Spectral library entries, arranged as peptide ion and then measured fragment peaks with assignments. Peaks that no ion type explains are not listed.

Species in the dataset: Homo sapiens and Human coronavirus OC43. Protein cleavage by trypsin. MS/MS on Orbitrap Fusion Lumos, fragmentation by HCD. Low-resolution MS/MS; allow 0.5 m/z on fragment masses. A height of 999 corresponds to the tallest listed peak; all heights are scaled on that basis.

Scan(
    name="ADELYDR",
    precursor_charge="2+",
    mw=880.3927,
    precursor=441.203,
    peakList=[(453.25,999,"y3"),(566.28,689,"y4"),(136.18,684,"immonium Y"),(695.32,663,"y5"),(187.16,566,"b2"),(175.13,480,"y1"),(159.06,390,"a2"),(290.19,261,"y2"),(810.40,240,"y6"),(316.25,228,"b3"),(677.28,195,"y5-H2O"),(567.35,174,"y4 M+1")]
)
Probability: 0.99